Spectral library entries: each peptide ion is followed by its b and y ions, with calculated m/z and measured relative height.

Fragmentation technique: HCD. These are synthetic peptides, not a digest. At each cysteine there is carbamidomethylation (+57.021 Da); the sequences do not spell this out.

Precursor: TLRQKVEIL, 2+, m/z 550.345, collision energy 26
245.186 12 y2
428.256 31 b7++
484.798 100 b8++
627.394 6 b5
726.462 19 b6
855.505 25 b7

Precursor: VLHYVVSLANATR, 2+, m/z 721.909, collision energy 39
175.119 25 y1
213.160 2 b2
276.167 4 y2
347.204 5 y3
350.219 100 b3
461.247 6 y4
513.282 14 b4
532.284 10 y5
612.350 4 b5
615.833 5 y11++
645.368 8 y6
711.419 1 b6
732.400 33 y7
831.468 50 y8
930.537 72 y9
1093.600 64 y10
1230.659 7 y11

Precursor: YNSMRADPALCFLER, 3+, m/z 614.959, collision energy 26
175.119 12 y1
278.114 17 b2
304.162 5 y2
362.676 14 y5++
417.246 18 y3
419.218 21 y6++
419.679 10 b7++
468.206 10 b8++
503.263 20 y8++
503.724 15 b9++
560.266 11 b10++
560.776 4 y9++
564.314 54 y4
640.282 3 b11++
724.345 100 y5
739.866 5 y12++
783.382 79 y13++
837.429 53 y6
838.351 23 b7
840.403 33 y14++
908.466 11 y7
1005.519 18 y8
1006.441 59 b9
1119.525 19 b10
1120.546 6 y9

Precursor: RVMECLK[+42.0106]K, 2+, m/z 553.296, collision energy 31
147.113 57 y1
256.177 2 b2
317.218 76 y2
338.649 2 b5++
387.217 7 b3
430.302 6 y3
480.244 3 b7++
516.260 28 b4
590.333 16 y4
676.291 37 b5
719.376 6 y5
789.375 93 b6
850.416 7 y6
949.485 9 y7
959.480 100 b7

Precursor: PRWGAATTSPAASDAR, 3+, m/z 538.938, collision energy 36
175.119 10 y1
246.156 79 y2
254.161 10 b2
284.653 5 b5++
320.172 5 b6++
344.175 29 y7++
361.183 4 y3
370.696 3 b7++
387.691 2 y8++
448.215 14 y4
497.262 4 b4
519.252 41 y5
568.299 21 b5
590.289 57 y6
639.336 32 b6
687.342 100 y7
740.384 12 b7
774.374 17 y8
841.432 6 b8
875.422 8 y9
928.464 11 b9

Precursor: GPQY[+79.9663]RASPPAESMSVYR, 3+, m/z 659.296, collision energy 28
155.081 4 b2
175.119 5 y1
283.140 1 b3
338.182 2 y2
420.674 12 b7++
437.251 1 y3
469.200 19 b8++
517.726 6 b9++
520.247 14 y9++
524.283 15 y4
553.245 11 b10++
568.774 100 y10++
617.766 7 b11++
655.323 10 y5
661.282 2 b12++
725.859 1 y13++
742.355 26 y6
753.308 2 b6
840.340 36 b7
847.374 13 y14++
871.398 22 y7
911.403 11 y15++
942.435 17 y8
1039.488 42 y9
1105.483 2 b10
1136.541 14 y10
1234.525 4 b11